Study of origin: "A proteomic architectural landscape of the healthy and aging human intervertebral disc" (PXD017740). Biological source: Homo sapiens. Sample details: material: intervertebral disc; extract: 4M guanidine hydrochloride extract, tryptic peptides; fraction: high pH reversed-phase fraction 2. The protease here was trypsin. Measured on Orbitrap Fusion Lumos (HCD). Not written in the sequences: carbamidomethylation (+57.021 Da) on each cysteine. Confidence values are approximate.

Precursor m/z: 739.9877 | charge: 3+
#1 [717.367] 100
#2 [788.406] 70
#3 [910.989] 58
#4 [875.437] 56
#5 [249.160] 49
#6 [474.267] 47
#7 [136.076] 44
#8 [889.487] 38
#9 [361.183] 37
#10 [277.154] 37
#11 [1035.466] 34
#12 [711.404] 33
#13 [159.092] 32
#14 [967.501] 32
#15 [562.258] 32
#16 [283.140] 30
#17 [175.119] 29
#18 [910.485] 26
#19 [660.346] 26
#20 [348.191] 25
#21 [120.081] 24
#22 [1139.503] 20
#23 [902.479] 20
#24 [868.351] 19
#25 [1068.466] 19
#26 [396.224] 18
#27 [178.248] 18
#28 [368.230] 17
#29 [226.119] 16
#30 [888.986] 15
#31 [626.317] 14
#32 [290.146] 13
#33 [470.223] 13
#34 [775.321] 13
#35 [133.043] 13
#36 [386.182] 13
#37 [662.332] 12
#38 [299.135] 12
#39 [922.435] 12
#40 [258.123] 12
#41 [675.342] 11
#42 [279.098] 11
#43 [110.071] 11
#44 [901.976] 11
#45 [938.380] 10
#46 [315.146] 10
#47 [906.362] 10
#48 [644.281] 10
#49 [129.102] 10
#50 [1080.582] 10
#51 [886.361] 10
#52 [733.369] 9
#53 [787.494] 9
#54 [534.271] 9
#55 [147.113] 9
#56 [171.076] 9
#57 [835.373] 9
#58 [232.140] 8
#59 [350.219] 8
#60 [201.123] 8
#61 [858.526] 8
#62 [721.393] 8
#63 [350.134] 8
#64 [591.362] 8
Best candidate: YLAWQAGMDM[Oxidation]CSAGWLADR (confidence 55%) / YLAWQAGM[Oxidation]DMCSAGWLADR (confidence 40%)
Localization is not certain.
From protein: Aggrecan core protein (ACAN, P16112); Protein positions: 287-305; Measured neutral mass: 2216.941 Da
What each peak is, assuming the first: 717.37 y6; 788.41 y7; 875.44 y8; 249.16 a2; 474.27 y4; 136.08 immonium Y; 361.18 y3; 277.15 b2; 1035.47 y9; 159.09 immonium W; 175.12 y1; 660.35 y5; 348.19 b3; 290.15 y2; 133.04 immonium C(cam); 386.18 int AWQ; 662.33 b5; 258.12 int AW; 315.15 int WQ; 733.37 b6; 534.27 b4